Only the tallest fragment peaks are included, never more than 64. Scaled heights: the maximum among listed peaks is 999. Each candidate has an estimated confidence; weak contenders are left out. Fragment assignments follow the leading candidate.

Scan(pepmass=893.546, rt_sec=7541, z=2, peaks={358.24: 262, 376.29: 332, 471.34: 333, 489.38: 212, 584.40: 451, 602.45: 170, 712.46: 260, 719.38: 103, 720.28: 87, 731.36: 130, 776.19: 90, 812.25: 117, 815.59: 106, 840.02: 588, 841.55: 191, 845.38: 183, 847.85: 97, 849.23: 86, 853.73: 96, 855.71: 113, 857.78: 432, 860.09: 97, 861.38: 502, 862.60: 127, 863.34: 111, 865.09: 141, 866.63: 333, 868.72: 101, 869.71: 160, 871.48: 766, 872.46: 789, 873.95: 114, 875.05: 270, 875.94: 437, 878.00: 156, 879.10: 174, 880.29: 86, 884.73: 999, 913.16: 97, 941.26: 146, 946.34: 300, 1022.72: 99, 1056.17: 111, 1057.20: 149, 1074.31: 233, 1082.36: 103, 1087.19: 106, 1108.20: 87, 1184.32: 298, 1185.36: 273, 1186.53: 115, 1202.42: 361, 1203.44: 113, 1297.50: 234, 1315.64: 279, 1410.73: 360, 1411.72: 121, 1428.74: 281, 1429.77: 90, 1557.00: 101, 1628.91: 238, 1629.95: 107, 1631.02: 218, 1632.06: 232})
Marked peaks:
376.29 → y1 +K[TMT6plex]
489.38 → y2 +L
602.45 → y3 +I
731.36 → y4 +E
845.38 → y5 +N
946.34 → y6 +T
1074.31 → y7 +Q
1202.42 → y8 +Q
1315.64 → y9 +L
1428.74 → y10 +L
471.34 → b2 +[TMT6plex]-QL
712.46 → b4 +LQ
941.26 → b6 +QT
1297.50 → b9 +NEI
1410.73 → b10 +L
358.24 → b1 or y1-H2O
584.40 → b3 or y3-H2O
884.73 → prec-H2O++
1203.44 → y8 isotope
1411.72 → b10 isotope
1429.77 → y10 isotope
Hits:
1. [TMT6plex]-QLLQQTNEILK[TMT6plex]: 99%
Modifications: a TMT 6/10/11-plex tag on the N-terminus and a TMT 6/10/11-plex tag on K11; Elemental formula: C74[13C]8H142N18[15N]2O23; Matched intensity: 40%; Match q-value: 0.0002; Protein: Angiopoietin-1 (ANGPT1, Q15389); Position in protein: 176-186; Organism: Homo sapiens; Order taken from the database: none

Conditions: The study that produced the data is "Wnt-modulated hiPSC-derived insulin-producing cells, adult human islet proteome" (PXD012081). Material from Homo sapiens was analysed. The study tests whether modulating Wnt signalling (WNT3A, WNT4, WNT5A, WNT5B, WNT5A plus WNT5B, or the tankyrase inhibitor G007-LK) helps hiPSC-derived stage 7 insulin-producing cells mature toward adult human islets. Cells from three hiPSC lines at stages S6, S7 day 7, S7 day 14 and Wnt-modulated S7 cells, together with pooled adult human islets, were compared by TMT 11-plex global proteomics. Each LC-MS run is one basic-pH fraction of a multiplexed pool, so each run holds all conditions. Sample conditions: run type: fraction series; material: hiPSC-derived pancreatic endocrine cells and adult pancreatic islets (mixed in TMT pool); extract: basic pH reversed-phase peptide fraction. Proteins were subjected to digestion with trypsin. Acquisition: CID on Orbitrap Fusion. Low-resolution MS/MS; allow 0.5 m/z on fragment masses.